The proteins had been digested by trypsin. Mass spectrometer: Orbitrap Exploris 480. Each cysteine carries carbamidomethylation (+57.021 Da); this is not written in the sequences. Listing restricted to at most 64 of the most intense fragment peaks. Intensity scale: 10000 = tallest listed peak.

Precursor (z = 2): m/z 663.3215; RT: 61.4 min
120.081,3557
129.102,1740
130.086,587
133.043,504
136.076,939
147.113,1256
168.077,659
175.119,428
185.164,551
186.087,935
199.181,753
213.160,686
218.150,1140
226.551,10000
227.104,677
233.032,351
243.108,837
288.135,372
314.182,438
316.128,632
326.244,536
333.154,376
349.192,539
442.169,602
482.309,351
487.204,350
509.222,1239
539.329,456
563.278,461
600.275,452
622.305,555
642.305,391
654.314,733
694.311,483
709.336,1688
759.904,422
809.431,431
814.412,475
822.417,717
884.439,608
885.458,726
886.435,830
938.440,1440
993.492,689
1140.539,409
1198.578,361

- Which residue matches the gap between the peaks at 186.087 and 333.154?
  The gap comes to 147.067. The residue that fits is phenylalanine (F), residue mass 147.068.

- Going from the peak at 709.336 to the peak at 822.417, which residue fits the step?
  The step is 113.081; leucine or isoleucine (L/I) has residue mass 113.084 and matches it.

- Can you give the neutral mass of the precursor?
  1324.628 Da. Working: subtract the proton mass 1.00728 from the m/z, then multiply by 2.

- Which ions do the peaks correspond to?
  147.11 y1 +K; 218.15 y2 +A; 349.19 y3 +M; 509.22 y4 +C; 622.31 y5 +I; 709.34 y6 +S; 822.42 y7 +L; 993.49 y9 +GN; 186.09 b2 +QG; 333.15 b3 +F; 129.10 y1-H2O; 130.09 y1-NH3; 168.08 b2-H2O; 316.13 b3-NH3; 600.28 b6-NH3; 654.31 precursor-H2O 2+; 120.08 F immonium; 133.04 C(cam) immonium

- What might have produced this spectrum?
  QGFGNLSICMAK (confidence 0.99)

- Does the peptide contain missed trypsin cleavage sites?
  No, none.

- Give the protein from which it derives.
  C-1-tetrahydrofolate synthase, cytoplasmic (FOMPIDRAFT_1126251, S8DZW3, Fomitopsis schrenkii), residues 866 to 877.